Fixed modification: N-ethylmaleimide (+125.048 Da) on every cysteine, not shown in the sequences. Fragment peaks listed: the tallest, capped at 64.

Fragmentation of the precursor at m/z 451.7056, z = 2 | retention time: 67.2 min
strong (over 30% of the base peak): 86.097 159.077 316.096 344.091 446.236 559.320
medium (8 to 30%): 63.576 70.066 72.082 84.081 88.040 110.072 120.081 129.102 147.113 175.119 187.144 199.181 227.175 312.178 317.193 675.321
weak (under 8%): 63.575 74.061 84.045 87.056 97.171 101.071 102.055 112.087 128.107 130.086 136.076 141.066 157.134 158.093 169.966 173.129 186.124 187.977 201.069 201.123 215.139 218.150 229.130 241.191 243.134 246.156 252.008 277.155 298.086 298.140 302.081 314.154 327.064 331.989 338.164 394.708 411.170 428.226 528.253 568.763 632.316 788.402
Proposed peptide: DCIEAAR
Estimated probability: 0.99
Could also be: nothing close
Modified residues: only the fixed ones
Calculated mass: 901.3964 Da
Precursor mass error: +0.3 ppm
Intensity explained: 53%
Bonds covered: 5 of 6
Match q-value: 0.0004
Protein match: Drosophila dodeca-satellite protein 1 (Dp1, Q9U982)
Protein's organism: Drosophila melanogaster
Observed mass: 901.397 Da
Order taken from the database: D1-C2
Identified fragments: 84.045 is imm. E-18, 86.097 is imm. L/I, 88.040 is a(1), 102.055 is imm. E, 112.087 is imm. R-17, 158.093 is y(1)-17, 175.119 is y(1), 215.139 is internal IE-28, 229.130 is y(2)-17, 243.134 is internal IE, 246.156 is y(2), 316.096 is a(2), 317.193 is y(3), 344.091 is b(2), 428.226 is y(4)-18, 446.236 is y(4), 559.320 is y(5)

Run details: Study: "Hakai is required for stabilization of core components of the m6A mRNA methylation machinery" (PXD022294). This one is from Drosophila melanogaster. Sample details: strain: S2R+; material: cells; genotype: control knockdown (lacZ dsRNA). Protease for the digest: trypsin. Precursors were fragmented using HCD; instrument: Q Exactive Plus.